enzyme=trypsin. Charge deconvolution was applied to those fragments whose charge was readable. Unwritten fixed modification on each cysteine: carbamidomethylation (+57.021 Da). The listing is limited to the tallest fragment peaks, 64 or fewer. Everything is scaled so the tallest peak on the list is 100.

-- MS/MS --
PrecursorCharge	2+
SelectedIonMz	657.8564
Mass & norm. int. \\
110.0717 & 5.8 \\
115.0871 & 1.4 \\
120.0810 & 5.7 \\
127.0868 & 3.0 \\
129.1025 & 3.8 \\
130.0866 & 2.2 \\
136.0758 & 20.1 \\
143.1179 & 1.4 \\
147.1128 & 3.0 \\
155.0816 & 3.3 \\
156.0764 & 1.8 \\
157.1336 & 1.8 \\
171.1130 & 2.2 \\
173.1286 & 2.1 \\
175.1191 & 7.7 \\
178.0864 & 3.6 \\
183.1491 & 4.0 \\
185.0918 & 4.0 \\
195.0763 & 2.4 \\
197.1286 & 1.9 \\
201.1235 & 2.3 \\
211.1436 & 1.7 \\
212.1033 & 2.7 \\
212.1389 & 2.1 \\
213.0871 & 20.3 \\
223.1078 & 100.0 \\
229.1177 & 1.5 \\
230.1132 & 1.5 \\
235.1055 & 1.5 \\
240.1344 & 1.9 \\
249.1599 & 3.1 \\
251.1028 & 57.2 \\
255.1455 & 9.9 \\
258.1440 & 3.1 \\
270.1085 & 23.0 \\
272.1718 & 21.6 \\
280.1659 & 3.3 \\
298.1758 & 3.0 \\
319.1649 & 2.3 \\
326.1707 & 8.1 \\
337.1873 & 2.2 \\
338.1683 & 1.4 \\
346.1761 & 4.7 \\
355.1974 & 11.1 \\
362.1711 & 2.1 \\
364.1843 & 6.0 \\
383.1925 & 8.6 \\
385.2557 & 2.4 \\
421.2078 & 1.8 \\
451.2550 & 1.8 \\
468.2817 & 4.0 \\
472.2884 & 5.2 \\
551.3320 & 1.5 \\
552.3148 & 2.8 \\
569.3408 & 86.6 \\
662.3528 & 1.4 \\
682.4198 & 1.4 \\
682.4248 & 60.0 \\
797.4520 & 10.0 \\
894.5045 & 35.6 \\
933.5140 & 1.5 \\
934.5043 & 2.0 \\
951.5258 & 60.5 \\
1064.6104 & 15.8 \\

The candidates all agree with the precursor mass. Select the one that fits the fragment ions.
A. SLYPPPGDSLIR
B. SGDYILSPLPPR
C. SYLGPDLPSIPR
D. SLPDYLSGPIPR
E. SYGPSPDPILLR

C
In terms of matched b and y ions, the counts are 4 for A, 2 for B, 13 for C, 5 for D and 3 for E.

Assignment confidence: near certain, 99%
Marked peaks:
- int GP-CO, 127.0868
- imm Y, 136.0758
- int LG-CO, 143.1179
- int GP, 155.0816
- int LG, 171.1130
- int SI-CO, 173.1286
- y1, 175.1191
- int LP-CO, 183.1491
- int PS, 185.0918
- int SI, 201.1235
- int LP, 211.1436
- int PD, 213.0871
- a2, 223.1078
- int DL, 229.1177
- b2, 251.1028
- y2-NH3, 255.1455
- int GPD, 270.1085
- y2, 272.1718
- int LPS-H2O, 280.1659
- int LPS, 298.1758
- int PDL, 326.1707
- b3-H2O, 346.1761
- b3, 364.1843
- int LGPD, 383.1925
- y3, 385.2557
- b4, 421.2078
- y4, 472.2884
- y5-H2O, 551.3320
- y5-NH3, 552.3148
- y5, 569.3408
- y6, 682.4248
- y7, 797.4520
- y8, 894.5045
- y9-H2O, 933.5140
- y9-NH3, 934.5043
- y9, 951.5258
- y10, 1064.6104